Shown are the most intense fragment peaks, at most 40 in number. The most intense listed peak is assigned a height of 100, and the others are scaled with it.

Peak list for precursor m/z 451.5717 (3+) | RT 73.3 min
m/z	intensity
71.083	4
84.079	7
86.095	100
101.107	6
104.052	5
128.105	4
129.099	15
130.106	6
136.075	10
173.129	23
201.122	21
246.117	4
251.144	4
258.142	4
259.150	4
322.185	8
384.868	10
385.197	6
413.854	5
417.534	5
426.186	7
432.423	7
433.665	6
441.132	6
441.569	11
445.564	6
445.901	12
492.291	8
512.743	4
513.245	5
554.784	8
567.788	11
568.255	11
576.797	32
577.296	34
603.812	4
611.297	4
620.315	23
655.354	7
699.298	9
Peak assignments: no ion series assigned
Best candidate: unidentified
Measured neutral mass: 1351.693 Da

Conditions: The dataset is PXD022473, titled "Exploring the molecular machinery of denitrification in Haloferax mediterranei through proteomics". In terms of species, the sample is from Haloferax mediterranei ATCC 33500. Sample conditions: strain: R-4 (ATCC 33500); material: membrane fraction (detergent micelles); genotype: wild type; treatment: anaerobic with 50 mM nitrate (denitrifying); time: 6 days anaerobic incubation; medium: 20% salt water with 0.5% yeast extract; extract: Triton X-100 solubilised membrane proteins; method: reversed-phase peptide LC, positive ESI QTOF, Auto MS/MS. Proteins were subjected to digestion with trypsin. Fragmentation was done with CID.